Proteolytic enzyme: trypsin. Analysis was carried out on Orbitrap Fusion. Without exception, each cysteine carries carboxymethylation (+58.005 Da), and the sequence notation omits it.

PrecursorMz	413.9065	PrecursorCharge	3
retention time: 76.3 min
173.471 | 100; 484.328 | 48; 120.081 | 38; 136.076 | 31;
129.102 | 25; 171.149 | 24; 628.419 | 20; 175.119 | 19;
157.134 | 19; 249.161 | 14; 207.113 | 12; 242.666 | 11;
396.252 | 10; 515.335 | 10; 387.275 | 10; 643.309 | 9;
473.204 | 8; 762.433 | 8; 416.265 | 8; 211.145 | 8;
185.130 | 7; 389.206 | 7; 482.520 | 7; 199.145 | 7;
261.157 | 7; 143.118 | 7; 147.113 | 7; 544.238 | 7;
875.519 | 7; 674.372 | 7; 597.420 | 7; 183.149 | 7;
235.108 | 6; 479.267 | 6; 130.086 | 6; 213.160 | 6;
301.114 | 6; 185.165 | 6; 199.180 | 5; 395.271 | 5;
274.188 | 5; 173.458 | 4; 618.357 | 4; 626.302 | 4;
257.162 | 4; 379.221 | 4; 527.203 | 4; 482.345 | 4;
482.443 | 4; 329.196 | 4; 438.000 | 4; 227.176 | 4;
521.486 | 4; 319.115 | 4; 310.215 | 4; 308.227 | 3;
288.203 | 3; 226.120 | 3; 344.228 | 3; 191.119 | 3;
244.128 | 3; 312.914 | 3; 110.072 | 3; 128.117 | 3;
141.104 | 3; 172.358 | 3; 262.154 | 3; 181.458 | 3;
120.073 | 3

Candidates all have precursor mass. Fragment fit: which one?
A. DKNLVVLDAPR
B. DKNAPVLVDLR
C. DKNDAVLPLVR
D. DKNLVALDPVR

The answer is C.

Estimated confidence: 99%
Annotated peaks: 484.33 -> y4; 175.12 -> y1; 242.67 -> y4²⁺; 387.28 -> y3; 643.31 -> b6; 473.20 -> b4; 544.24 -> b5; 274.19 -> y2; 257.16 -> y2-NH3; 527.20 -> b5-NH3; 226.12 -> b2-H2O; 244.13 -> b2